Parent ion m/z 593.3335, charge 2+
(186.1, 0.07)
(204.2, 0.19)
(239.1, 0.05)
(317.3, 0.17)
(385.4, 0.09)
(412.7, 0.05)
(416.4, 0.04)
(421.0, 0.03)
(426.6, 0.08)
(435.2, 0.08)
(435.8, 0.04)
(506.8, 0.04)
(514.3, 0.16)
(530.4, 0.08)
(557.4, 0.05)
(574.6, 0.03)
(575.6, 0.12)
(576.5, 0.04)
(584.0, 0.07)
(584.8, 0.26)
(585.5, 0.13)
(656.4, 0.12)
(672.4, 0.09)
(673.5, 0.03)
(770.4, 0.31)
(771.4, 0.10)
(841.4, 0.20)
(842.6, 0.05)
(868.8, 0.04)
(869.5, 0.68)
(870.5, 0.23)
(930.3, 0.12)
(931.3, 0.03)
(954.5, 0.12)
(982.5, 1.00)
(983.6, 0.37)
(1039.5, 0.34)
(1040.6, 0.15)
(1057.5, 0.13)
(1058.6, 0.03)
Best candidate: VREEAANVLGK (99%)
Molecular formula: C50H88N16O17
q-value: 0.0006
Residues the ladder does not order: V1-E3
What each peak is:
186.1,y2-H2O
204.2,y2
239.1,b2-NH3
317.3,y3
385.4,b3
416.4,y4
435.2,b8++
514.3,b4
530.4,y5
557.4,a5
656.4,b6
672.4,y7
673.5,y7 iso1
770.4,b7
771.4,b7 iso1
841.4,a8
869.5,b8
870.5,b8 iso1
982.5,b9
983.6,b9 iso1
1039.5,b10
1040.6,b10 iso1

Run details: organism=Oryza sativa. Shotgun proteogenomics of undifferentiated cultured rice cells to build a proteome database that maps peptides to the rice genome and finds novel gene features. Tryptic digests were analysed unfractionated or after strong cation exchange or isoelectric focusing fractionation. The proteins had been digested by trypsin. Mass spectrometer used: LTQ Orbitrap. Expect fragment mass errors of up to 0.5 m/z.